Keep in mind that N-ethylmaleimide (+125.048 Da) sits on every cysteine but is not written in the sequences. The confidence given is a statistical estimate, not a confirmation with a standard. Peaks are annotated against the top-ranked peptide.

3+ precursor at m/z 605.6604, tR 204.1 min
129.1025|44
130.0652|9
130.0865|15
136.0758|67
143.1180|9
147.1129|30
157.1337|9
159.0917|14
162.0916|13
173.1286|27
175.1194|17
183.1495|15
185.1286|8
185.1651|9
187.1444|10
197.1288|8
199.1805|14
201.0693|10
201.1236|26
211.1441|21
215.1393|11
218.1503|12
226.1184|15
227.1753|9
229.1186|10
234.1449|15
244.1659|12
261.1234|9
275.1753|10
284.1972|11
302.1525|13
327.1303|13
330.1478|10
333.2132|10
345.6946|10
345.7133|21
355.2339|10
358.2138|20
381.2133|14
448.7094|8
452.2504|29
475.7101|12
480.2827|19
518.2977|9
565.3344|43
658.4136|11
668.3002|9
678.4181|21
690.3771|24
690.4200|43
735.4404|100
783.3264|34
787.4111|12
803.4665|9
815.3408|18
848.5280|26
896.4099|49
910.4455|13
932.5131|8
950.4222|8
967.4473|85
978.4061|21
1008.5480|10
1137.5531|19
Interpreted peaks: y(1) +K = 147.1129, y(2) +A = 218.1503, y(3) +Y = 381.2133, y(4) +A = 452.2504, y(5) +I = 565.3344, y(6) +I = 678.4181, y(7) +G = 735.4404, y(8) +L = 848.5280, b(7) = 668.3002, b(8) +D = 783.3264, b(9) +L = 896.4099, b(9)^2+ = 448.7094, b(10) +A = 967.4473, b(12) +LG = 1137.5531, y(1)-H2O = 129.1025, y(1)-NH3 = 130.0865, y(2)-NH3 = 201.1236, internal LA-CO = 157.1337, internal LA = 185.1286, internal II-CO = 199.1805, internal II = 227.1753, internal DL = 229.1186, internal LGI = 284.1972, internal LALG = 355.2339, immonium Y = 136.0758
Sequence: DSGAHTVDLALGIIAYAK
Assignment confidence: firm
Explained intensity: 56%
Bond coverage: 11 of 17
Neutral mass: 1813.959 Da
Residues the ladder does not order: D1-V7

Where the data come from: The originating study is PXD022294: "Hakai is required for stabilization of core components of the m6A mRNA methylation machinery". Organism: Drosophila melanogaster. Recorded for this sample: strain: S2R+; material: cells; genotype: control knockdown (lacZ dsRNA). Digestion: trypsin. For these measurements the instrument was Q Exactive Plus and fragmentation was done by HCD.